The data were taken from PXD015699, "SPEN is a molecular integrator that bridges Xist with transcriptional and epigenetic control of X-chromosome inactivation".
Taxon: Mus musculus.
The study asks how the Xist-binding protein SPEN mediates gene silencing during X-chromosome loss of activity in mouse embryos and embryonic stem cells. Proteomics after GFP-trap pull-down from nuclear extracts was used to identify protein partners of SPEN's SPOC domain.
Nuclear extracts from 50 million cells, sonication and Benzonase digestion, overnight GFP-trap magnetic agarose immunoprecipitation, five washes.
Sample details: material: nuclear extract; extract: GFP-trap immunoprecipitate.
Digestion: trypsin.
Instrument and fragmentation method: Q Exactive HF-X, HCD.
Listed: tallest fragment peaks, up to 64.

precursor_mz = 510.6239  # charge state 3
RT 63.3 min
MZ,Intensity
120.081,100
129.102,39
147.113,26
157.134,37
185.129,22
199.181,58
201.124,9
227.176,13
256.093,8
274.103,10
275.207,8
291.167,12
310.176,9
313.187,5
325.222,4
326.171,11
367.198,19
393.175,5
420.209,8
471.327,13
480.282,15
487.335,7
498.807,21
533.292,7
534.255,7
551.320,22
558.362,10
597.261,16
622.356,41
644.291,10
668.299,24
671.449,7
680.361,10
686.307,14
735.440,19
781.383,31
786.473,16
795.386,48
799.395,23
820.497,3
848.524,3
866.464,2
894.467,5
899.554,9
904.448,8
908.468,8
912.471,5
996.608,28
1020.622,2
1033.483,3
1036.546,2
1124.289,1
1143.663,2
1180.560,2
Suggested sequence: LASDFPLDLSPVKK
Match probability: 99%
Elemental formula: C71H116N16O21 | Error: -0.1 ppm | Share of listed intensity explained: 45% | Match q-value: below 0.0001 | Source protein: Zinc finger protein 462 (Znf462, B1AWL2) | Protein positions: 672-685 | Species: Mus musculus | Observed mass: 1528.850 Da | Order not fixed by the main ion series: L1-A2, S3-D4, P11-V12
Labelled peaks:
147.113  y1 +K
275.207  y2 +K
471.327  y4 +PV
558.362  y5 +S
671.449  y6 +L
786.473  y7 +D
899.554  y8 +L
996.608  y9 +P
498.807  y9++
1143.663  y10 +F
185.129  b2 +LA
534.255  b5 +SDF
129.102  y1-H2O
157.134  a2
256.093  int. ASD-H2O
274.103  int. ASD
325.222  int. PVK
326.171  int. PLD
120.081  imm F
Likely co-fragmented peptide: LIDFLESGK [z=2] - b2 227.176, y3 291.167, y4 420.209, y5 533.292, y6 680.361, y7 795.386, y8 908.468